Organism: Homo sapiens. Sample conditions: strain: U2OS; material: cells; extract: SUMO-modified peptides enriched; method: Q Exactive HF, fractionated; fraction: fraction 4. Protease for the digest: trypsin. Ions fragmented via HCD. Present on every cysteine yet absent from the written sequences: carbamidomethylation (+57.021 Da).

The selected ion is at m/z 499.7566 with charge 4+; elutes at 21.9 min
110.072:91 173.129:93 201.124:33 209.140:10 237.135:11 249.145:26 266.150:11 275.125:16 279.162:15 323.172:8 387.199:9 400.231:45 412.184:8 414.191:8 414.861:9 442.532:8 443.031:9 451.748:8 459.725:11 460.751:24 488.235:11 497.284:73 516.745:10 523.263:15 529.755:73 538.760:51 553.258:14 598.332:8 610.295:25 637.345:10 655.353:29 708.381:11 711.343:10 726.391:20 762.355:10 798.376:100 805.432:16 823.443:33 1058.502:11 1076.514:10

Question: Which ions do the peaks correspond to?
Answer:
| m/z | ion |
|---|---|
| 400.231 | y4 |
| 497.284 | y5 +P |
| 249.145 | y5++ |
| 598.332 | y6 +T |
| 655.353 | y7 +G |
| 726.391 | y8 +A |
| 823.443 | y9 +P |
| 460.751 | y10++ +P |
| 237.135 | b2 +HV |
| 459.725 | b9++ |
| 488.235 | b10++ +G |
| 1076.514 | b11 +T |
| 538.760 | b11++ |
| 637.345 | y7-H2O |
| 708.381 | y8-H2O |
| 805.432 | y9-H2O |
| 451.748 | y10-H2O++ |
| 711.343 | y16-NH3++ |
| 1058.502 | b11-H2O |
| 529.755 | b11-H2O++ |
| 209.140 | a2 |
| 266.150 | internal-PPA |
| 323.172 | internal-PPAG |
| 110.072 | immonium H |

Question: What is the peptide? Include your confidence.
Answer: HVALHSASN[Deamidated]GTPPAGTPPGAR
Probability correct: 0.99